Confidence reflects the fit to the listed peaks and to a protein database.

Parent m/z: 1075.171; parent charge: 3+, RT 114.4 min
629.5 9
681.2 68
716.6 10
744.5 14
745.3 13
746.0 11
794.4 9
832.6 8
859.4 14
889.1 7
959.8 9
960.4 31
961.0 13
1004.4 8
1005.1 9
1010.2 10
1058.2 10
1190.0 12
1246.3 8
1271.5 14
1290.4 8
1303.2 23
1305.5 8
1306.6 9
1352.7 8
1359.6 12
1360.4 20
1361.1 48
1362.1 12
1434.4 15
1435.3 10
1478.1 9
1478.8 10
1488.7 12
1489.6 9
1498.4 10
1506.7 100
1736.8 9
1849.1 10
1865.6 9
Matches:
1) NVGSFDNNDENVGSGMVGAPAC(cam)GDVMKLQIK (confidence 0.90)
PTMs: carbamidomethylation on C22
Monoisotopic mass: 3222.4744 Da
Bonds covered: 8 of 30
Source protein: Iron-sulfur cluster assembly scaffold protein IscU (iscU, P0ACD6)
Location: 16-46
Organism: Escherichia coli
Observed mass: 3222.491 Da
Residues whose order the peaks leave open: N1-V2, G3-F5, D6-V12, G13-G15, G18-A19, P20-M26, K27-K31
What each peak is:
- y5, 629.5
- y14++, 744.5
- y15++, 794.4
- y7 or y16++, 859.4
- b18-NH3++, 889.1
- y19++, 960.4
- y29+++, 1004.4
- b12, 1305.5
- y12, 1359.6
- y26++, 1360.4
- b15, 1506.7
- b17, 1736.8

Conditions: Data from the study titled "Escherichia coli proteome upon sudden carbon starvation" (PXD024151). The origin of the sample is Escherichia coli. Conditions of this sample: material: cells. Protease: trypsin. Spectra were acquired by CID fragmentation; the instrument was LTQ Orbitrap Elite. Fragment masses are of low resolution, good to about 0.5 m/z.